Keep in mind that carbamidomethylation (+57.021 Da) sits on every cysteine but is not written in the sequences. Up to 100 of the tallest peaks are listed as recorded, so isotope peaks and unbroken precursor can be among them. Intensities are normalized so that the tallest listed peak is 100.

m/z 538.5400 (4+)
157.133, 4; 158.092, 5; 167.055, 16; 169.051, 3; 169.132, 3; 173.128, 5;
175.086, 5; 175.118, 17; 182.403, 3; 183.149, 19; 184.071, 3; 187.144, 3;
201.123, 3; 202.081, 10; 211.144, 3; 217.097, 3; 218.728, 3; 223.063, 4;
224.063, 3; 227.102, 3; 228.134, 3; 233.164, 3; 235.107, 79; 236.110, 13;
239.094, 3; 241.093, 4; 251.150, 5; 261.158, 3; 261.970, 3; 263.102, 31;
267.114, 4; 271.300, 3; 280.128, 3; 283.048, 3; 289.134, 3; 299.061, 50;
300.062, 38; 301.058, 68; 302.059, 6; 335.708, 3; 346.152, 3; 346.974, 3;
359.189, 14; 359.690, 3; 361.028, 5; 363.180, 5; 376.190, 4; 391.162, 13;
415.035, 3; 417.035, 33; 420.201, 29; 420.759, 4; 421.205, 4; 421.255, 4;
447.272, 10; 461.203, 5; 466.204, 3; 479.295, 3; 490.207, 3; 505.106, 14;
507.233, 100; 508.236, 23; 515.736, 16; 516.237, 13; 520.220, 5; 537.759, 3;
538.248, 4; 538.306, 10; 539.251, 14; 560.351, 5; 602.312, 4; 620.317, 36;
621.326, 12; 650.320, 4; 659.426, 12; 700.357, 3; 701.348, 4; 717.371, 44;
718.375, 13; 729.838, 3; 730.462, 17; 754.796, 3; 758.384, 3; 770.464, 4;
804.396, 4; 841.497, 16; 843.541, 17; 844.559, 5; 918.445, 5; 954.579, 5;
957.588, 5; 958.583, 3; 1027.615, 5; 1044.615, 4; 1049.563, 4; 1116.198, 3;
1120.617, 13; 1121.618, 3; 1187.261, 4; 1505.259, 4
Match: DFQPVLHLVALNSPLSGGMR (0.99)
Modifications: none; Bonds covered: 13 of 19; Source protein: Collagen alpha-1(XVIII) chain (COL18A1, P39060); Location: 1576-1595; Stretches of unproven order: D1-F2, P4-L6, H7-V9, G18-M19
What each peak is:
158.092	y1-NH3
173.128	internal-LS-CO
175.118	y1
183.149	internal-PL-CO
184.071	internal-NS-H2O
201.123	internal-LS
202.081	internal-NS
211.144	internal-PL
228.134	internal-LN
235.107	a2
236.110	a2 13C
251.150	internal-LH
263.102	b2
289.134	y2-NH3
346.152	y3-NH3
359.189	y7++
359.690	y7++ 13C
363.180	y3
391.162	b3
420.201	y4
421.205	y4 13C
421.255	internal-HLVA
447.272	internal-PVLH
490.207	y5-NH3
507.233	y5
508.236	y5 13C
560.351	internal-PVLHL
602.312	y6-H2O
620.317	y6
621.326	y6 13C
659.426	internal-PVLHLV
700.357	b6
717.371	y7
718.375	y7 13C
804.396	y8
918.445	y9
1049.563	b9
1120.617	b10
1121.618	b10 13C

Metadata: This sample is of Homo sapiens origin. The sample: material: saphenous vein tissue; clinical group: normal saphenous vein; extract: 4 M guanidine hydrochloride extract. Digested with trypsin. Note that fragmentation was by HCD.